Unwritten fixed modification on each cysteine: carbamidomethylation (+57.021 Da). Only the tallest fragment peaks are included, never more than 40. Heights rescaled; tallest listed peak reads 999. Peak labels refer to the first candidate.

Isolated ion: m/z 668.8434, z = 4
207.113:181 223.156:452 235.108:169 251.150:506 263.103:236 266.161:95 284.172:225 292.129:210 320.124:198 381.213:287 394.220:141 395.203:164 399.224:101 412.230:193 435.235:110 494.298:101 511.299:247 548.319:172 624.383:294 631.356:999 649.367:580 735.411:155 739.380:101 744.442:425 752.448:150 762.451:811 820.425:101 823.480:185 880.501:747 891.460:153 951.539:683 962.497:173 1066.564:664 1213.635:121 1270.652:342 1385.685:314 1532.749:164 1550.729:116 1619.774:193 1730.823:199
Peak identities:
207.113 internal SF-CO
223.156 a2
235.108 internal SF
251.150 b2
263.103 internal FD
266.161 y2-H2O
284.172 y2
292.129 internal YQ
320.124 internal FDG
394.220 y3-H2O
395.203 y3-NH3
399.224 internal PSLT
412.230 y3
435.235 b4
511.299 y4
548.319 b5
624.383 y5
631.356 b6-H2O
649.367 b6
735.411 y6-NH3
744.442 b7-H2O
752.448 y6
762.451 b7
823.480 y7
880.501 y8
891.460 parent+++
951.539 y9
1066.564 y10
1213.635 y11
1270.652 y12
1385.685 y13
1532.749 y14
1619.774 y15
1730.823 y16-NH3
Proposed peptide: HIPSLTLYQSFDGFDAGAQLVQHK, probability 0.99
Modifications: none; Neutral mass: 2671.344 Da

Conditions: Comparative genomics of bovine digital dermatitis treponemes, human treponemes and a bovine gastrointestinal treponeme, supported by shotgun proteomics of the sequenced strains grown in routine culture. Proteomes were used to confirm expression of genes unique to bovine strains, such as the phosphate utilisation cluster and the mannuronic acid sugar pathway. Conditions of this sample: organism: Treponema phagedenis; material: cell pellet. For digestion, trypsin was used. Spectrometer: Q Exactive.